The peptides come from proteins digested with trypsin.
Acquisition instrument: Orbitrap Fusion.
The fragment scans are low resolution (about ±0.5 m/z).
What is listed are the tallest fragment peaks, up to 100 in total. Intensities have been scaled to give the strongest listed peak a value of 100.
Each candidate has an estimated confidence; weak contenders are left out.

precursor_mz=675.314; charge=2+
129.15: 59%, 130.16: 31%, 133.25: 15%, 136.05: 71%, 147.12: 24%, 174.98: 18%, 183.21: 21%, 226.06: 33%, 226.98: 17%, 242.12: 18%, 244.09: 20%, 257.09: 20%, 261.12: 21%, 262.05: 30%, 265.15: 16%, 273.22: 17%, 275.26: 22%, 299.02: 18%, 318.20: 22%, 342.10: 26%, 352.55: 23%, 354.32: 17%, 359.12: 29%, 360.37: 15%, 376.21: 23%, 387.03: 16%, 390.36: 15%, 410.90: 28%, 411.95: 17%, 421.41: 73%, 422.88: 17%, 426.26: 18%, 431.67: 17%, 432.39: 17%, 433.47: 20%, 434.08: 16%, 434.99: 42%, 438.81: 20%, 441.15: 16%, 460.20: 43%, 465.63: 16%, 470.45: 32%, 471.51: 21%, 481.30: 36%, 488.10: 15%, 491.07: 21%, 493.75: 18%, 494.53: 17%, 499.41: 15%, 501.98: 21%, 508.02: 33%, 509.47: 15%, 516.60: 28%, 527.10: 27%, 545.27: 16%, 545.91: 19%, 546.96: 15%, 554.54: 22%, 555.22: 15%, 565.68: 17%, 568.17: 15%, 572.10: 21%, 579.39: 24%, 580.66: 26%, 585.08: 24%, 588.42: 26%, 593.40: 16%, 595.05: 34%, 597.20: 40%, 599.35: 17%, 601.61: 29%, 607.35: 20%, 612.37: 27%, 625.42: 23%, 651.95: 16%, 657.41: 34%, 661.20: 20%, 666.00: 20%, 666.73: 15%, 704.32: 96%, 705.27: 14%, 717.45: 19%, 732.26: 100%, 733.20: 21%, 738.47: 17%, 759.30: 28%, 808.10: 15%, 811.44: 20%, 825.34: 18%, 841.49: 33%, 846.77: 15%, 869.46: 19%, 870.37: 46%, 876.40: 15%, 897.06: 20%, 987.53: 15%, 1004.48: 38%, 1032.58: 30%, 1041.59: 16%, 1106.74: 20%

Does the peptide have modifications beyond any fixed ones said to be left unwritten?
No, none.

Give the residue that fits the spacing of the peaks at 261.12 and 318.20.
Observed difference: 57.08. Matching residue: glycine (G). Residue mass: 57.02.

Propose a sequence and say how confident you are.
1) SRDEPFHYGNK - confident

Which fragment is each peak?
b6 at 732.26, Y immonium at 136.05, y1-H2O at 129.15, a4 at 460.20, y4 at 481.30, b2-H2O at 226.06, b8 at 1032.58, b3 at 359.12, b3-NH3 at 342.10, y1 at 147.12, y3 at 318.20, b6 isotope at 733.20, y2 at 261.12, b2 at 244.09, b7 at 869.46, b4 at 488.10, b5-NH3 at 568.17

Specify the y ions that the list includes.
y1, y2, y3 and y4.

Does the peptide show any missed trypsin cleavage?
1 found, after R2.

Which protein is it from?
Prickle planar cell polarity protein 2 (Prickle2, A0ABK0LLG8), residues 396 to 406.

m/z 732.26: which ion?
You are looking at b6 at m/z 732.26, which corresponds to the first 6 residues (SRDEPF), charge 1+.